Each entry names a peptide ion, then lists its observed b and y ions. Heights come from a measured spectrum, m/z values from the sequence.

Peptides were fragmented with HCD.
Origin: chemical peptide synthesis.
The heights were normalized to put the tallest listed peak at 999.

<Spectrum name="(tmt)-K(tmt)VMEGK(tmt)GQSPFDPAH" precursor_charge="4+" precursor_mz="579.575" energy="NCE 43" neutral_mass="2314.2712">
<mzs>156.077 227.114 294.218 324.167 343.752 409.272 454.291 473.298 473.793 515.984 544.995 577.346 587.428 626.369 664.711 686.497 709.444 773.473 816.989 946.580 996.563</mzs>
<intensities>999 140 50 100 50 40 30 40 40 130 100 10 40 10 80 10 20 30 20 20 20</intensities>
<label>"y1" "y2" "b1²⁺" "y3" "b2²⁺" "b3²⁺" "b6³⁺" "b7³⁺" "b4²⁺" "b8³⁺" "b9³⁺" "b10³⁺" "b1" "b11³⁺" "b12³⁺" "b2" "b7²⁺" "b8²⁺" "b9²⁺" "b4" "b12²⁺"</label>
</Spectrum>

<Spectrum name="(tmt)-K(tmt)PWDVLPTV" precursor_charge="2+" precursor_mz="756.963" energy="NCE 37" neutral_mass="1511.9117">
<mzs>219.134 316.187 429.271 493.297 542.831 587.428 599.373 647.900 698.424 985.587 1084.656 1197.740</mzs>
<intensities>100 220 20 999 380 210 240 10 10 150 90 60</intensities>
<label>"y2" "y3" "y4" "b4²⁺" "b5²⁺" "b1" "b6²⁺" "b7²⁺" "b8²⁺" "b4" "b5" "b6"</label>
</Spectrum>

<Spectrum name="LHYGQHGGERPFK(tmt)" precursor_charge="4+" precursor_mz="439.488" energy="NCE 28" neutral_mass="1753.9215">
<mzs>251.150 310.702 376.276 386.219 414.214 447.912 471.235 481.785 502.267 510.295 523.344 547.953 578.825 599.294 620.397 642.854 671.365 752.897</mzs>
<intensities>300 40 120 270 50 130 20 170 440 999 20 160 380 50 100 50 220 100</intensities>
<label>"b2" "y3²⁺" "y1" "y8³⁺" "b3" "y10³⁺" "b4" "y6²⁺" "y11³⁺" "y7²⁺" "y2" "y12³⁺" "y8²⁺" "b5" "y3" "y9²⁺" "y10²⁺" "y11²⁺"</label>
</Spectrum>